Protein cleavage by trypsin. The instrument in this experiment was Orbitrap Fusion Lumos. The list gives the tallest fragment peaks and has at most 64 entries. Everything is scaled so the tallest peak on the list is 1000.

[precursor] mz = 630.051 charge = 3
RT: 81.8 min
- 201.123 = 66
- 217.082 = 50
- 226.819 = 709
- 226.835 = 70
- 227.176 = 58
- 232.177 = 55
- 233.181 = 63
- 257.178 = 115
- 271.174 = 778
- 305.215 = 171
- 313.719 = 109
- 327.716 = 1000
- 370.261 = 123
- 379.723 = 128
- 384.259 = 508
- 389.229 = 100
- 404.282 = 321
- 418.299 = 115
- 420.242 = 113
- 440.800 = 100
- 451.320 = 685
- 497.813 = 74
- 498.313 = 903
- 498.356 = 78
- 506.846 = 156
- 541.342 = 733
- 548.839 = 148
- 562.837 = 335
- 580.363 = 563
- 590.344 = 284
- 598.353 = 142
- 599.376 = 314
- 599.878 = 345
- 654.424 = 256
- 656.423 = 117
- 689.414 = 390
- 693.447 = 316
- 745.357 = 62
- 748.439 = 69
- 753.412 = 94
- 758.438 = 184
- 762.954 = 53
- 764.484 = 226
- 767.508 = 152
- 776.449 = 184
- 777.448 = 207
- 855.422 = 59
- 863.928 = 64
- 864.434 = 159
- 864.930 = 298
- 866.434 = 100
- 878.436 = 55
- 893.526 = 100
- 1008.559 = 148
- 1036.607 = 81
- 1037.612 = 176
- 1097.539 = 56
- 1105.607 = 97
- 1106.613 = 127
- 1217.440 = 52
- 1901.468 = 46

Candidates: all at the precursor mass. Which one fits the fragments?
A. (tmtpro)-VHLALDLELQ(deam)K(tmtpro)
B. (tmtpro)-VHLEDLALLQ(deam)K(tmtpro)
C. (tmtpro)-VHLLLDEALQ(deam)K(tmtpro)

Answer: C

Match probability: 0.99
Fragment assignments: 227.176 is LL internal | 271.174 is b2++ | 305.215 is intact tag | 327.716 is b3++ | 384.259 is b4++ | 404.282 is b1+ | 440.800 is b5++ | 451.320 is y1+ | 498.313 is b6++ | 541.342 is b2+ | 562.837 is b7++ | 580.363 is y2+ | 598.353 is b8++ | 654.424 is b3+ | 693.447 is y3+ | 764.484 is y4+ | 767.508 is b4+ | 893.526 is y5+ | 1008.559 is y6+